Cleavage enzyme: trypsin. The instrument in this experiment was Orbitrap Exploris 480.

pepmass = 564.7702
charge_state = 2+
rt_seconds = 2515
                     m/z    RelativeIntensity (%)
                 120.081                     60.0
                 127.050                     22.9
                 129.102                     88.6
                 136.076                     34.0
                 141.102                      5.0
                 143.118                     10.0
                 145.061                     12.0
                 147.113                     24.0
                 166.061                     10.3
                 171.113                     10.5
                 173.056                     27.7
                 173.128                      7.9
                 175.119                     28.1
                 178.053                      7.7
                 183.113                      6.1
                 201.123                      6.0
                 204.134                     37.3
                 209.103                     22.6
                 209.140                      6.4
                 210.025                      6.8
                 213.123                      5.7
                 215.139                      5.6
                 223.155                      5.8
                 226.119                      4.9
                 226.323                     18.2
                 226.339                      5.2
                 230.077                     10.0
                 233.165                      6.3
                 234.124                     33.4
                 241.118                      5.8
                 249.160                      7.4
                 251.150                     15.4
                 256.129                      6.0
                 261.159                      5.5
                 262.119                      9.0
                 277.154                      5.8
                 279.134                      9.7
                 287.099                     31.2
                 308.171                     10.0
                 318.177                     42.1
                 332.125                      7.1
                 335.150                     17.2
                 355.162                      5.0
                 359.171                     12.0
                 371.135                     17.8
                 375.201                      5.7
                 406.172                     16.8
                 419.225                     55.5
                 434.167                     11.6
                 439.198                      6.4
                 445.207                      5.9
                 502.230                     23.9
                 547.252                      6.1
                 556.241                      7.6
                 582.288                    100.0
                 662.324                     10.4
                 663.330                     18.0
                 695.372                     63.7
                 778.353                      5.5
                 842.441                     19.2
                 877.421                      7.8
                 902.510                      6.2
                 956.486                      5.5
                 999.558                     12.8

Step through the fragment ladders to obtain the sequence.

Neutral mass 1127.526 Da (precursor m/z 564.7702, 2+).

Take water plus a proton (19.018) as the start and read the y series from the C-terminus:
y1 147.113: +128.095 = K
y2 204.134: +57.021 = G
y3 318.177: +114.043 = N
y4 419.225: +101.048 = T
y5 582.288: +163.063 = Y
y6 695.372: +113.084 = L/I
y7 842.441: +147.069 = F
y8 956.486: +114.045 = N
From: last y ion; to: whole peptide (MH+); difference: 172.05 = tentatively D + G, order unknown

b series | from N-terminus | start H+ (1.007):
b2 173.056: +172.049 = tentatively D + G, order unknown
b3 287.099: +114.043 = N
b4 434.167: +147.068 = F
b5 547.252: +113.085 = L/I

What the steps support is <gap 172.049>NFLYTNGK; they leave the rest open. Leu and Ile weigh the same, so both are written L.

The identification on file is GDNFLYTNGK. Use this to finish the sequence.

172.049 Da is GD, whose residues add up to 172.048.
Peptide mass: 1127.525 Da (calculated).

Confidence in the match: very high, 99%
Annotation: 120.081 imm F; 129.102 y1-H2O; 136.076 imm Y; 145.061 a2; 147.113 y1; 173.056 b2; 204.134 y2; 230.077 DN internal; 233.165 FL-CO internal; 234.124 NF-CO internal; 249.160 LY-CO internal; 261.159 FL internal; 262.119 NF internal; 277.154 LY internal; 287.099 b3; 318.177 y3; 375.201 NFL internal; 406.172 a4; 419.225 y4; 434.167 b4; 547.252 b5; 582.288 y5; 695.372 y6; 842.441 y7; 956.486 y8